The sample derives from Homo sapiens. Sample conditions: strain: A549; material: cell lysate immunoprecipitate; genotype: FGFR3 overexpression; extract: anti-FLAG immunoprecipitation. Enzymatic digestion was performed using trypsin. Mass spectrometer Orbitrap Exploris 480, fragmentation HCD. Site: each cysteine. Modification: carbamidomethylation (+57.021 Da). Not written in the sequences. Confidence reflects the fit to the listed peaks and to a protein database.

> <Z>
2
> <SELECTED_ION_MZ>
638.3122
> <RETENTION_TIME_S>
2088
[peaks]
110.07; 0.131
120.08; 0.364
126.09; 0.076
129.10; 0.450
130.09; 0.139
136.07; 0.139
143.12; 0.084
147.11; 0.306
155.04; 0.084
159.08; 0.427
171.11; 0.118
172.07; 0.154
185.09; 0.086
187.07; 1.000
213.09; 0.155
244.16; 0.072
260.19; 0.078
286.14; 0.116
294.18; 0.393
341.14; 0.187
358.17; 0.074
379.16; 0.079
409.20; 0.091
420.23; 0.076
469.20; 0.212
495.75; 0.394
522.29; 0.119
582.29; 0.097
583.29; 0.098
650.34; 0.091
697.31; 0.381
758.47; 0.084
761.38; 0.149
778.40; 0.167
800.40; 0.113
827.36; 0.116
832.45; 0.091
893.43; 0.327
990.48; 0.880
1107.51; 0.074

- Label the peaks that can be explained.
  {"147.11": "y1 +K", "294.18": "y2 +F", "409.20": "y3 +D", "522.29": "y4 +L", "650.34": "y5 +Q", "778.40": "y6 +Q", "893.43": "y7 +D", "990.48": "y8 +P", "495.75": "y8(2+)", "187.07": "b2 +DA", "286.14": "b3 +V", "129.10": "y1-18", "130.09": "y1-17", "761.38": "y6-17", "159.08": "a2", "143.12": "int AV-28", "171.11": "int AV", "185.09": "int PD-28", "213.09": "int PD", "341.14": "int PDQ", "469.20": "int PDQQ", "582.29": "int PDQQL", "697.31": "int PDQQLD", "120.08": "immonium F"}

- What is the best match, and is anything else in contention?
  DAVPDQQLDFK (prob. 99%)

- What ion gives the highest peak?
  At m/z 187.07 the ion is b2, which denotes the first 2 residues (DA), charge 1+.